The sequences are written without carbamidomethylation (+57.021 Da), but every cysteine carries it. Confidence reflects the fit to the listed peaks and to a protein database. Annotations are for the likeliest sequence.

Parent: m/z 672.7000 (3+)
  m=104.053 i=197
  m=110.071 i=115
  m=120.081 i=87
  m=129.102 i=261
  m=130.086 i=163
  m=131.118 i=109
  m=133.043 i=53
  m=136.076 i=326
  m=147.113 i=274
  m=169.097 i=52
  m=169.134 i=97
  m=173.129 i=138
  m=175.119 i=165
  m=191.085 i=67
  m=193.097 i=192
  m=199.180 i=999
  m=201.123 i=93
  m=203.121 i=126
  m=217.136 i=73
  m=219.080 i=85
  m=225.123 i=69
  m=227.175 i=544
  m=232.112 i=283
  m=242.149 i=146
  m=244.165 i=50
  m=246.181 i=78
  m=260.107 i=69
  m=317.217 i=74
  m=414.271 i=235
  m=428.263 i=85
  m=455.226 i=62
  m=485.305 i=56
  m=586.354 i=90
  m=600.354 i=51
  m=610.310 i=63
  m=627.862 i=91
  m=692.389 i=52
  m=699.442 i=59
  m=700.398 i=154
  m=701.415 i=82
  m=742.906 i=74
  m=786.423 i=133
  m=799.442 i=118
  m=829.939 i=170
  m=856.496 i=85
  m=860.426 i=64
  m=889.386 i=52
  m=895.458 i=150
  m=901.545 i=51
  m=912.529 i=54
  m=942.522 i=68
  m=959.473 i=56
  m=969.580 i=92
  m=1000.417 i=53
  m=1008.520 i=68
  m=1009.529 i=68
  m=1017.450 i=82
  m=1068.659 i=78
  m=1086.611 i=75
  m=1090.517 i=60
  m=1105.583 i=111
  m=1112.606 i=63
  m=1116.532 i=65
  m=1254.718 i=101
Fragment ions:
| m/z | ion |
|---|---|
| 104.053 | Imm-M |
| 129.102 | y1-18 |
| 130.086 | y1-17 |
| 147.113 | y1 |
| 191.085 | int. MS-28 |
| 199.180 | a2 |
| 219.080 | int. MS |
| 227.175 | b2 |
| 246.181 | y2 |
| 317.217 | y3 |
| 455.226 | int. PGTQA |
| 627.862 | y12^2 |
| 692.389 | y13^2 |
| 700.398 | y7 |
| 742.906 | y14^2 |
| 829.939 | y16^2 |
| 856.496 | y8 |
| 895.458 | y17^2 |
| 969.580 | y9 |
| 1068.659 | y10 |
| 1254.718 | y12 |
Candidate: LLMSSTEGEVLRPGTQAVK, secure
Modifications: none | Elemental formula: C86H150N24O29S | Monoisotopic mass: 2015.0721 Da | Precursor error: +3.0 ppm | Matched intensity: 48% | Bond coverage: 12 of 18 | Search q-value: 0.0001 | Protein match: KapG protein (NCU06578, Q7S8N6) | Protein's organism: Neurospora crassa

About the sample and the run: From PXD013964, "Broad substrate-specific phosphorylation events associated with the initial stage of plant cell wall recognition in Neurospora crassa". The specimen is from Neurospora crassa. Recorded for this sample: strain: FGSC 2489; genotype: wild type; medium: Vogel's salts, pre-grown on 2% sucrose; treatment: glucomannodextrins; dose: 2 mM; time: 2 minute. The peptides come from proteins digested with trypsin. Run on Q Exactive.